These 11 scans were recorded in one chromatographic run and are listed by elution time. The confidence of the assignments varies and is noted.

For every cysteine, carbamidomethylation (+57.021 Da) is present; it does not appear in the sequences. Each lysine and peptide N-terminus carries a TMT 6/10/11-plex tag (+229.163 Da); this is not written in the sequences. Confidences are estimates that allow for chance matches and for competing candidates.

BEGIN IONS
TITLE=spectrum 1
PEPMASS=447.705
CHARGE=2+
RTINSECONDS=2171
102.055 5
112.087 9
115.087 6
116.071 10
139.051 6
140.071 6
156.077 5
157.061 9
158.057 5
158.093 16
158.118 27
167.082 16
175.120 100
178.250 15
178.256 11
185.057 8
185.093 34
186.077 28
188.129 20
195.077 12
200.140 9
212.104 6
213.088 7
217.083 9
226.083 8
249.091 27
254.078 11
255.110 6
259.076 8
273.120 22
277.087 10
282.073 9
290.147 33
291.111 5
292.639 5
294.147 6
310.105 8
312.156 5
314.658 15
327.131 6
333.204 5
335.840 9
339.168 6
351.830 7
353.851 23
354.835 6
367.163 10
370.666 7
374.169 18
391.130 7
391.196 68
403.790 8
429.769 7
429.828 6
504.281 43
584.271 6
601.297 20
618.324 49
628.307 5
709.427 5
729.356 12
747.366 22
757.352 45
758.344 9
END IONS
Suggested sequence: unassigned
Neutral mass: 893.395 Da

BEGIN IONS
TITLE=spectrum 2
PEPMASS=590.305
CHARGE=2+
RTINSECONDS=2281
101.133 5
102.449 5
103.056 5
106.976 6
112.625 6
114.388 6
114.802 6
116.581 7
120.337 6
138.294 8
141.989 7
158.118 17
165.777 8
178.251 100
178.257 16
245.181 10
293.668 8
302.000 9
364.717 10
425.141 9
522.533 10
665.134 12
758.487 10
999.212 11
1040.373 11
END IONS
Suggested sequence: no peptide assigned
Neutral mass: 1178.595 Da

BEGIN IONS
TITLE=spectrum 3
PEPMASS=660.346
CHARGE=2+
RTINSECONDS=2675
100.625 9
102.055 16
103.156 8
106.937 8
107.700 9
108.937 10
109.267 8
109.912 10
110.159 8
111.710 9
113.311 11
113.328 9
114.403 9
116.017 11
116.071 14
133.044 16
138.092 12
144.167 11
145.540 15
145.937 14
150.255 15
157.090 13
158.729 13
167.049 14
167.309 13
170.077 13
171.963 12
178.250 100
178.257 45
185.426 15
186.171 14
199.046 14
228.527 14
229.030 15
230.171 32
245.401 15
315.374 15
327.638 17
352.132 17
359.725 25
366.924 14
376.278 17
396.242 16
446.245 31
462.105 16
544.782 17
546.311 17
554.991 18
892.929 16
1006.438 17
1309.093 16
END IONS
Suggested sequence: not identified
Neutral mass: 1318.677 Da

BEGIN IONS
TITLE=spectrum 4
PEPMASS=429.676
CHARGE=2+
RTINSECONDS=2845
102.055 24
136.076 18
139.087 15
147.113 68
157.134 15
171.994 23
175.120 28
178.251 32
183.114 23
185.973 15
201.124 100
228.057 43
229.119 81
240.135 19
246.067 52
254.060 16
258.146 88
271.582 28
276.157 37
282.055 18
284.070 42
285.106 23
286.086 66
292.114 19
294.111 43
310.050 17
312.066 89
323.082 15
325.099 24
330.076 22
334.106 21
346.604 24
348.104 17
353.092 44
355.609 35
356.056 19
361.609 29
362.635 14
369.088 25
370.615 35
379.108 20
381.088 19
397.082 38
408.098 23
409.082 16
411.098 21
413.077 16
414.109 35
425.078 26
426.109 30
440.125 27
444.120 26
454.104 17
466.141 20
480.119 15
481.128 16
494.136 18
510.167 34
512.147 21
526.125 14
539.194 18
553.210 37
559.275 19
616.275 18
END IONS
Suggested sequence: no reliable match
Neutral mass: 857.337 Da

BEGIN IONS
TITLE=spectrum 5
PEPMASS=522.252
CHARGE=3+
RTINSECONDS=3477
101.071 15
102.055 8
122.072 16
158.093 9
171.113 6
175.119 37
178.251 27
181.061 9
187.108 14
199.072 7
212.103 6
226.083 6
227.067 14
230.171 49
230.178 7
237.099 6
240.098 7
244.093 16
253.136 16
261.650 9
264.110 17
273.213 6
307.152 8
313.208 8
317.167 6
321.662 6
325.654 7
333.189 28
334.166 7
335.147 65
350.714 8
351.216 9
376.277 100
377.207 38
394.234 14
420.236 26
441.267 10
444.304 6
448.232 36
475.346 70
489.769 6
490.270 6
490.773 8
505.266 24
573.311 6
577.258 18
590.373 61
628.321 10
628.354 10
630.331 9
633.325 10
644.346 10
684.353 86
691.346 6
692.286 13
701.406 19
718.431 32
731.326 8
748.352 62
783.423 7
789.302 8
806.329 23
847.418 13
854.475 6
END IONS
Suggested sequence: no confident match
Neutral mass: 1563.734 Da

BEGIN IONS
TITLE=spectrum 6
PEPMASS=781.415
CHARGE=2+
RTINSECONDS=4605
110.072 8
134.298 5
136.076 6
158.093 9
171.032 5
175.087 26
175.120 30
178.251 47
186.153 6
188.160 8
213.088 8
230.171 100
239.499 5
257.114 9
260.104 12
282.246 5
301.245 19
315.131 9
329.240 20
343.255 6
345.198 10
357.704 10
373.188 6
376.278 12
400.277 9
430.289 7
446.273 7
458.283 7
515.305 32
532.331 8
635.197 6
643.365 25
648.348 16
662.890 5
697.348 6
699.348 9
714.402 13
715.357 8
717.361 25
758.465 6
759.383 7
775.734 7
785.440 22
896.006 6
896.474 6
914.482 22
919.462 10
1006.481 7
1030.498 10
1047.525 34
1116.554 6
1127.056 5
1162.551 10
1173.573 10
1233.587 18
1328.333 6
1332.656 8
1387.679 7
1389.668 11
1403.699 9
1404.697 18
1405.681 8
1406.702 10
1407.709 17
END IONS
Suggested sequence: unknown
Neutral mass: 1560.815 Da

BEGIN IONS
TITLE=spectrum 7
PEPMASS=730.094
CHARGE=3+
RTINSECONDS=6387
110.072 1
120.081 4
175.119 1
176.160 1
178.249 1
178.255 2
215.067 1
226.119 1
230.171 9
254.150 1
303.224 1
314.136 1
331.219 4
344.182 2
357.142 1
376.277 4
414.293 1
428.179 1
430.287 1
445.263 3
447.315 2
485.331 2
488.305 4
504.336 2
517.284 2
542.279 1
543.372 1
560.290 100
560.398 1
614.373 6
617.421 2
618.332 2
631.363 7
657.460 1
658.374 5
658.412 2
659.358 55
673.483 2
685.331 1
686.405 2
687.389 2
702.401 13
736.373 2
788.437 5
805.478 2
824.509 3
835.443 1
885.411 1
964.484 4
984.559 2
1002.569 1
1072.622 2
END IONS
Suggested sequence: none found
Neutral mass: 2187.260 Da

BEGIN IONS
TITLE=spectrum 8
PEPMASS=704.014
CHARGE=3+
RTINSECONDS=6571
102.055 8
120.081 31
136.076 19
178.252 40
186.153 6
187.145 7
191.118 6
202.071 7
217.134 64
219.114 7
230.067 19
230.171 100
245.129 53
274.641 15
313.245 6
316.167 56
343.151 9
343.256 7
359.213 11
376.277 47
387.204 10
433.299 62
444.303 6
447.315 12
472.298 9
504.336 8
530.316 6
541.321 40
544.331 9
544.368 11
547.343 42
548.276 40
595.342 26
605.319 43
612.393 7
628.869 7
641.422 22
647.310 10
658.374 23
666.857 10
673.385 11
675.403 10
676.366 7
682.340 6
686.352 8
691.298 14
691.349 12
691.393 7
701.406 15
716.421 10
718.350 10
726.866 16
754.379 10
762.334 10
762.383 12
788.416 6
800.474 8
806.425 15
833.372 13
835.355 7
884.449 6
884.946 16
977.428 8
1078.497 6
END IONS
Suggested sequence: unidentified
Neutral mass: 2109.020 Da

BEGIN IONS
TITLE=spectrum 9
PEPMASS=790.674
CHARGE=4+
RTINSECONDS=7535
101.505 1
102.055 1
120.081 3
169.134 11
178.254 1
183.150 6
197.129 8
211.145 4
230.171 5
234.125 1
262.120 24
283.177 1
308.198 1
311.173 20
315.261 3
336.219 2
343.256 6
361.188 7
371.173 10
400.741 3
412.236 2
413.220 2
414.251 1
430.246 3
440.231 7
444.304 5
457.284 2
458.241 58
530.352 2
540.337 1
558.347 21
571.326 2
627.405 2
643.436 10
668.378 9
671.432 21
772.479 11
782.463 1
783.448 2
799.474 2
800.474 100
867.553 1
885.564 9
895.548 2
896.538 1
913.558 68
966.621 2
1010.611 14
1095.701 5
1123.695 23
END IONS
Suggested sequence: none found
Neutral mass: 3158.667 Da

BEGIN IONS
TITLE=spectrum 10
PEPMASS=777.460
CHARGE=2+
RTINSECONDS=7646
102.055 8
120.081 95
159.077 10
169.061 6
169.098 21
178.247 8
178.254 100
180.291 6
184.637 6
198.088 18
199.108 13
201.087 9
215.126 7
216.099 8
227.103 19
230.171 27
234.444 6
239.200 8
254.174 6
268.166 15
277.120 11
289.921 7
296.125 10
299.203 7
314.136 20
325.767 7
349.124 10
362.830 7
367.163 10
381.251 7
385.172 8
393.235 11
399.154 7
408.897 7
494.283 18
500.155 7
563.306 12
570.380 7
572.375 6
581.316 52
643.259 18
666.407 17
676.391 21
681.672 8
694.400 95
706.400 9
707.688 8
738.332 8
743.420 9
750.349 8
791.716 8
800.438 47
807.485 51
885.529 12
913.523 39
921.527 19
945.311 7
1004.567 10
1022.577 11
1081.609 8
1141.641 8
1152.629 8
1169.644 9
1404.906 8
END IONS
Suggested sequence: no confident match
Neutral mass: 1552.905 Da

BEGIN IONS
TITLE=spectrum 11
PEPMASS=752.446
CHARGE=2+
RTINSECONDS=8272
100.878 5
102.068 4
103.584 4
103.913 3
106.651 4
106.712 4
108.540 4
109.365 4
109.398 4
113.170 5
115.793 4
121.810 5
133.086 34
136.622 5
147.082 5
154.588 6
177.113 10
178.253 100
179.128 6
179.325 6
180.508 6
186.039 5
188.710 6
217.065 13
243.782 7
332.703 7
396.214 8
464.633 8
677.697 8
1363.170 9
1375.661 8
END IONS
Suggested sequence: unassigned
Neutral mass: 1502.877 Da

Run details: The biological material was derived from Desulfitobacterium hafniense DCB-2. Sample details: strain: DCB-2; material: cells; extract: OFF-Gel peptide fraction; fraction: 01. The peptides result from digestion with trypsin. Setup: Orbitrap Fusion Lumos, HCD.